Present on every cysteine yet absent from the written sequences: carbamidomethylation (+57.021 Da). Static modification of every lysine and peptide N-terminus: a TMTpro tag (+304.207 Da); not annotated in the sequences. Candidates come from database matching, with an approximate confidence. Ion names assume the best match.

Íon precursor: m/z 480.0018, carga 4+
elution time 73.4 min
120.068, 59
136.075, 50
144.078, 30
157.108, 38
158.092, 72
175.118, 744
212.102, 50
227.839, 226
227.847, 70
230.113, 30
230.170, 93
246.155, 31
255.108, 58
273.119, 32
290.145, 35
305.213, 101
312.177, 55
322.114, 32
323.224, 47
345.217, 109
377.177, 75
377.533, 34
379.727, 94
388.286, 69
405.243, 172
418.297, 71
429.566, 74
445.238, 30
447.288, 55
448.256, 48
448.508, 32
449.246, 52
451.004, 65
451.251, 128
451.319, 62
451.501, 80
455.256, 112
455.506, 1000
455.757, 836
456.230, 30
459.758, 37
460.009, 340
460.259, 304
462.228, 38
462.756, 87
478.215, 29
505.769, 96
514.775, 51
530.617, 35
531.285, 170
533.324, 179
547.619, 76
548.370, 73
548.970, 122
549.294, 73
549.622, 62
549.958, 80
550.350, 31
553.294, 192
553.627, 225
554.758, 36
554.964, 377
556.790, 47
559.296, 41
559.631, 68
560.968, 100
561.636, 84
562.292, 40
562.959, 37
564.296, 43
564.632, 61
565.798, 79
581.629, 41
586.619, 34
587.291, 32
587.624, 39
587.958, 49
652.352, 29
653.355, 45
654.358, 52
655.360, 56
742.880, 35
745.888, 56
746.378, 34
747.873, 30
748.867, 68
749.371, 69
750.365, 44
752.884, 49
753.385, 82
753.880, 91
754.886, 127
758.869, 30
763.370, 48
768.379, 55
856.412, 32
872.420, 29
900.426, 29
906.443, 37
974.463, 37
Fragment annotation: y1-H2O = 157.108, y1-NH3 = 158.092, y1 = 175.118, y2-NH3 = 273.119, y2 = 290.145, intact tag = 305.213, b3++ = 345.217, y3 = 377.177, b4-H3PO4++ = 379.727, y4++ = 405.243, b1 = 418.297, b5-H3PO4++ = 448.256, prec-H3PO4++++ = 455.506, prec-H3PO4++++ M+1 = 455.757, y8+++ = 462.228, y5++ = 462.756, b6-H3PO4++ = 505.769, y6++ = 531.285, b2 = 533.324, b6++ = 554.758, y7-H3PO4++ = 565.798, b9+++ = 581.629
Peptide matches:
1. LDRS(ph)HDKSDR	0.99
Chemical formula: C64[13C]14H132N21[15N]4O28P
Bond coverage: 9 of 9
Source protein: Polyglutamine-binding protein 1 (PQBP1, O60828)
Residues: 103-112
Taxon: Homo sapiens
Stretches of unproven order: none

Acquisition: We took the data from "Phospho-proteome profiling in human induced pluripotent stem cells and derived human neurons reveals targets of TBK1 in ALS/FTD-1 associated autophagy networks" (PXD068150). The sample comes from Homo sapiens. Sample details: method: TMTpro 18-plex, Orbitrap HCD MS2. Digestion of the proteins employed trypsin. Fragmentation was done with HCD.